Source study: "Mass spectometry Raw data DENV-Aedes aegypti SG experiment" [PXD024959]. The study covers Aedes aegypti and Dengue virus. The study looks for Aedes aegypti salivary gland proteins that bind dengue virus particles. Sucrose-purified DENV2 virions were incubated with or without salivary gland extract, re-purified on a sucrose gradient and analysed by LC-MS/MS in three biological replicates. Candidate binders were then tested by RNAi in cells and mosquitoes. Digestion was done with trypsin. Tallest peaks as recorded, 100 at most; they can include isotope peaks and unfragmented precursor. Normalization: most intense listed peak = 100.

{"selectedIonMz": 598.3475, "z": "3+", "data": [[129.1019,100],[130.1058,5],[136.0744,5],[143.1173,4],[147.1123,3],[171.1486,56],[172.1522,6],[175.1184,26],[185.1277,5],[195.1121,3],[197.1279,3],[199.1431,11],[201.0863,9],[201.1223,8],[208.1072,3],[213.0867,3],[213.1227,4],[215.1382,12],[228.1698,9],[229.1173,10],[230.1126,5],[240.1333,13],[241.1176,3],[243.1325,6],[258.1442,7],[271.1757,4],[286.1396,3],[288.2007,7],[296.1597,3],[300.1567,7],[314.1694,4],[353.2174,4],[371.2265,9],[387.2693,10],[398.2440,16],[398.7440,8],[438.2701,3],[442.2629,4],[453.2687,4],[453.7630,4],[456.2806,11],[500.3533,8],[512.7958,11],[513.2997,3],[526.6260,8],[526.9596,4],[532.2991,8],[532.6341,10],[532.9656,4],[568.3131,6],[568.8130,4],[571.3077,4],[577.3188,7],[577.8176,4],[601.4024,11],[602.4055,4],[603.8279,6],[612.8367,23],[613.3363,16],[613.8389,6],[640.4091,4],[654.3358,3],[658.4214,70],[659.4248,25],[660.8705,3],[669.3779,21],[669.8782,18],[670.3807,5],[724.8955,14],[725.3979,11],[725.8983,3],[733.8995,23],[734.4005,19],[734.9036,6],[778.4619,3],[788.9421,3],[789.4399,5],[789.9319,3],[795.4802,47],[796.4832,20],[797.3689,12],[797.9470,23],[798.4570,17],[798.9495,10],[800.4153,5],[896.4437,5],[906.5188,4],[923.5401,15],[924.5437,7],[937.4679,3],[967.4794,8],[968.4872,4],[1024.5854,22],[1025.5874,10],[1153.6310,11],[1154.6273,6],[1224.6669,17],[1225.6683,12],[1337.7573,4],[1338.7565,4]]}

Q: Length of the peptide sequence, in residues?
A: Residue count: 16.

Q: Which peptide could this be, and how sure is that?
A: VVKEIAETQHGTIVIR (secure, 99%)

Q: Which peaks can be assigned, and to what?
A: 171.15 [a2]; 172.15 [a2 13C]; 175.12 [y1]; 185.13 [internal IA]; 197.13 [internal TI-H2O]; 199.14 [b2]; 201.09 [internal AE]; 215.14 [internal TI]; 228.17 [internal VK]; 230.11 [internal TQ]; 240.13 [internal KE-H2O]; 243.13 [internal EI]; 258.14 [internal KE]; 271.18 [y2-NH3]; 288.20 [y2]; 296.16 [internal EIA-H2O]; 314.17 [internal EIA]; 353.22 [internal KEI-H2O]; 371.23 [internal KEI]; 387.27 [y3]; 398.24 [y7 2+]; 398.74 [y7 2+ 13C]; 438.27 [b4-H2O]; 442.26 [internal KEIA]; 453.27 [y8-H2O 2+]; 453.76 [y8-NH3 2+]; 456.28 [b4]; 500.35 [y4]; 512.80 [y9 2+]; 513.30 [y9 2+ 13C]; 532.30 [y14 3+]; 532.63 [y14 3+ 13C]; 532.97 [y14 3+ 13C2]; 568.31 [b10 2+]; 568.81 [b10 2+ 13C]; 577.32 [y10 2+]; 577.82 [y10 2+ 13C]; 601.40 [y5]; 602.41 [y5 13C]; 603.83 [y11-H2O 2+]; 612.84 [y11 2+]; 613.34 [y11 2+ 13C]; 613.84 [y11 2+ 13C2]; 658.42 [y6]; 659.42 [y6 13C]; 660.87 [y12-NH3 2+]; 669.38 [y12 2+]; 669.88 [y12 2+ 13C]; 670.38 [y12 2+ 13C2]; 724.90 [y13-H2O 2+]; 725.40 [y13-H2O 2+ 13C]; 725.90 [y13-H2O 2+ 13C2]; 733.90 [y13 2+]; 734.40 [y13 2+ 13C]; 734.90 [y13 2+ 13C2]; 778.46 [y7-NH3]; 788.94 [y14-H2O 2+]; 789.44 [y14-NH3 2+]; 795.48 [y7]; 796.48 [y7 13C]; 797.95 [y14 2+]; 906.52 [y8-NH3]; 923.54 [y8]; 924.54 [y8 13C]; 1024.59 [y9]; 1025.59 [y9 13C]; 1153.63 [y10]; 1154.63 [y10 13C]; 1224.67 [y11]; 1225.67 [y11 13C]; 1337.76 [y12]; 1338.76 [y12 13C]